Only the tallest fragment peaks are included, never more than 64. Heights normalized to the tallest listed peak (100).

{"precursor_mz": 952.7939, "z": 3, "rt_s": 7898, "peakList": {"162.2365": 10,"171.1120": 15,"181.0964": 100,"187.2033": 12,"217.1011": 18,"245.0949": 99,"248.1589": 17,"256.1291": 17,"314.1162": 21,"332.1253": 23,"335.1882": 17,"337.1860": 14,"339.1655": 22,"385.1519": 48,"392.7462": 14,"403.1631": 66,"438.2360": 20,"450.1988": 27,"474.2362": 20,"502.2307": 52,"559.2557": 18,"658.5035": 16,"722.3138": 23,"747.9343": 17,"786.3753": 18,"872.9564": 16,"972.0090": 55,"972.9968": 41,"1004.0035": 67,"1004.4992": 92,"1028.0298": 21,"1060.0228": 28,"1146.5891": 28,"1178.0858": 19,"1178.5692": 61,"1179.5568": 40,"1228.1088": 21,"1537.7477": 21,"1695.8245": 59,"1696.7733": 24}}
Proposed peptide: M(ox)PSAVGYQPTLGTEM(ox)GELQERITSTK 0.90
Modifications: oxidation on M1 and oxidation on M15
Theoretical neutral mass: 2855.3681 Da
Cleavages seen: 11 of 25
Neutral mass: 2855.360 Da
Fragment ions: 171.11 internal AV, 181.10 b2-CH4SO, 217.10 a2, 245.09 b2, 248.16 y2, 256.13 internal PSA, 314.12 b3-H2O, 332.13 b3, 335.19 y3, 339.17 b4-CH4SO, 385.15 b4-H2O, 403.16 b4, 438.24 b5-CH4SO, 474.24 a5, 502.23 b5, 559.26 b6, 722.31 b7, 786.38 b8-CH4SO, 972.01 y18-CH4SO++, 1004.00 y18++, 1004.50 y18++ isotope, 1178.09 y21++, 1537.75 y13, 1695.82 y15

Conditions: Experimental condition: organism: Trichodesmium; material: colonies of mixed morphology; setting: open ocean surface, subtropical Atlantic; extract: SDS protein extract, tryptic digest. The protease here was trypsin. Acquisition was done on Q Exactive HF.